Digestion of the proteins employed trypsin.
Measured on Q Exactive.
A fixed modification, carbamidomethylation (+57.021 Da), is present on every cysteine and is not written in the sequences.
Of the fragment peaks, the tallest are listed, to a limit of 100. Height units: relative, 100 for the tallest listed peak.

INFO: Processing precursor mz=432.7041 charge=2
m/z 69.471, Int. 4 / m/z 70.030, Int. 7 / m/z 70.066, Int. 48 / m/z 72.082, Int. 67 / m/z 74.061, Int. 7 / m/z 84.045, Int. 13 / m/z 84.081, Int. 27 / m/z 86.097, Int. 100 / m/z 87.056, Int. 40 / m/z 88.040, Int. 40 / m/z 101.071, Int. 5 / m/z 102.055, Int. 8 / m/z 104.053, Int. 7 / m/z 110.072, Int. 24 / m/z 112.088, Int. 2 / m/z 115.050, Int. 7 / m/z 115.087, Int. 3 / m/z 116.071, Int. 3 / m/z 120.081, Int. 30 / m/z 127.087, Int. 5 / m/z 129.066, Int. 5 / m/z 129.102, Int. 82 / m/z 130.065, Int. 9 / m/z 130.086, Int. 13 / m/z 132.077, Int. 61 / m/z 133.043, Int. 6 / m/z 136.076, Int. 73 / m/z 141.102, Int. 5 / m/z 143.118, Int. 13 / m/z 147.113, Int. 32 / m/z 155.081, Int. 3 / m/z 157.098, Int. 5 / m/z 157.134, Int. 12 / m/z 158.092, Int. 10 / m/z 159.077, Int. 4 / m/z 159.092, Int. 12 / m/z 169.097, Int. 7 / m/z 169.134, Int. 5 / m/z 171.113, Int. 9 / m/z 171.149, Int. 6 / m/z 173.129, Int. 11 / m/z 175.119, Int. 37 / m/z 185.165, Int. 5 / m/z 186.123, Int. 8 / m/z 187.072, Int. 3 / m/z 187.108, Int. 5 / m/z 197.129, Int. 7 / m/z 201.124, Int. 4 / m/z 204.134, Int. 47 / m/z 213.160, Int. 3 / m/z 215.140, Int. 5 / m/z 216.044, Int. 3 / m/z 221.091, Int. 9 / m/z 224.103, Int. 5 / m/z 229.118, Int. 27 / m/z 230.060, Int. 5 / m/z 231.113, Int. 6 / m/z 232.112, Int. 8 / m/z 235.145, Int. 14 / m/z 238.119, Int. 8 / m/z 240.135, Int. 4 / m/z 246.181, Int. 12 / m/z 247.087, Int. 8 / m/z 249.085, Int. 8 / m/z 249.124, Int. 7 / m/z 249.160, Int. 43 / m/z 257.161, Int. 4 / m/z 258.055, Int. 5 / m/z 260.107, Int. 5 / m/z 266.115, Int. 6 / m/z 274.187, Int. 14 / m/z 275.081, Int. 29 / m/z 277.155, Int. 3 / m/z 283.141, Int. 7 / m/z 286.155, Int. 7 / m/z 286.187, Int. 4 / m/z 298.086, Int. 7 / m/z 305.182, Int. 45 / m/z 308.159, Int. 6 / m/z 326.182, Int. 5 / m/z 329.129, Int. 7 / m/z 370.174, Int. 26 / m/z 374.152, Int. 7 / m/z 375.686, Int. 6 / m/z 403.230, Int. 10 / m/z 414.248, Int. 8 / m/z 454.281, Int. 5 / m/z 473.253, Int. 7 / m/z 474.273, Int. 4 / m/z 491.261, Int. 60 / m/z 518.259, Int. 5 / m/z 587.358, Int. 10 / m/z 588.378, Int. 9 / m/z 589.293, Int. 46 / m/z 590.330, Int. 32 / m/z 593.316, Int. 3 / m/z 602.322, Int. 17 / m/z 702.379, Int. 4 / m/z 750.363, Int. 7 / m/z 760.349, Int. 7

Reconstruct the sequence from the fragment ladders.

The uncharged mass of the precursor at m/z 432.7041 (2+) is 863.394 Da.

Start at 19.018 (water plus a proton) and follow the y series from the C-terminus:
y1 147.113: +128.095 = K
y2 204.134: +57.021 = G
y3 305.182: +101.048 = T
y4 491.261: +186.079 = W
y5 590.330: +99.069 = V
y6 750.363: +160.033 = C(+57.02)
MH+ exceeds the last y ion by 114.04, corresponding to N

We read the b series from the N-terminus, starting from a proton (1.007):
b2 275.081: +274.074 = perhaps C(+57.02) + N (order unknown)
b3 374.152: +99.071 = V

matched_peptide = NCVWTGK; calculated_mass = 863.396 Da.

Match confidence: 0.99
Fragment assignments: Imm-V at 72.082, Imm-T at 74.061, Imm-K-NH3 at 84.081, a_1 at 87.056, y_1-H2O at 129.102, y_1-NH3 at 130.086, Imm-C(cam) at 133.043, y_1 at 147.113, Imm-W at 159.092, y_2-H2O at 186.123, y_2-NH3 at 187.108, y_2 at 204.134, a_2 at 247.087, b_2-NH3 at 258.055, b_2 at 275.081, y_3 at 305.182, b_3 at 374.152, y_6++ at 375.686, y_4-H2O at 473.253, y_4 at 491.261, y_5 at 590.330, y_6 at 750.363